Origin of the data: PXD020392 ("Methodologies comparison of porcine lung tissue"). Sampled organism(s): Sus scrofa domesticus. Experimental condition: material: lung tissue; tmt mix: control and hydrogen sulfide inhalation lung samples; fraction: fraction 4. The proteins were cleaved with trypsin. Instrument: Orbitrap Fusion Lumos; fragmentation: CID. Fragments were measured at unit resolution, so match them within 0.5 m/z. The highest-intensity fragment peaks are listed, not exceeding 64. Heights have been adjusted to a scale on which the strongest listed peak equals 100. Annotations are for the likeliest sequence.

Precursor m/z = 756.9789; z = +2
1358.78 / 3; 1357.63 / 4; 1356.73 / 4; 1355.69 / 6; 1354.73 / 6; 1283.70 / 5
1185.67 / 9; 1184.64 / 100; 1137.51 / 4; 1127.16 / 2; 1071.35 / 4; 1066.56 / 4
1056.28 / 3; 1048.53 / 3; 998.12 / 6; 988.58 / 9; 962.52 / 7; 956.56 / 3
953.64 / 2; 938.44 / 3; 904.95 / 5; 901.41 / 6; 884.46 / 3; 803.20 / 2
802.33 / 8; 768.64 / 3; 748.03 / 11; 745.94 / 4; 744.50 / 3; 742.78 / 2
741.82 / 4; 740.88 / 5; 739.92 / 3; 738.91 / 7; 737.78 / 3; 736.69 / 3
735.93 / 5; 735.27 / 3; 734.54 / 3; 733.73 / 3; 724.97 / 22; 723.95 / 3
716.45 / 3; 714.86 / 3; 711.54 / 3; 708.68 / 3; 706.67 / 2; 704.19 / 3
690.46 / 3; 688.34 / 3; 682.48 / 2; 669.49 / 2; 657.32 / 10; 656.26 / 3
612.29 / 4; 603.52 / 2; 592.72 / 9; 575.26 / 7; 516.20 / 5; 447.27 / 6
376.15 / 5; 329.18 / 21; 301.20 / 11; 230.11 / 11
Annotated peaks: 376.15 -> y1 +K(+229.16), 447.27 -> y2 +A, 575.26 -> y3 +Q, 688.34 -> y4 +L, 802.33 -> y5 +N, 901.41 -> y6 +V, 988.58 -> y7 +S, 1184.64 -> y9 +PV, 592.72 -> y9 2+, 329.18 -> b1 +(+229.16)-V, 612.29 -> b4 +PVS, 938.44 -> b7 +VNL, 1066.56 -> b8 +Q, 1137.51 -> b9 +A, 884.46 -> y6-NH3, 1048.53 -> b8-H2O, 301.20 -> a1, 748.03 -> precursor-H2O 2+, 803.20 -> y5 iso1, 1185.67 -> y9 iso1
Best hit: (+229.16)-VPVSVNLQAK(+229.16)
Assignment confidence: 99%
Other candidates: none in contention
Matched intensity: 54%; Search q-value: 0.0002; Neutral mass: 1511.943 Da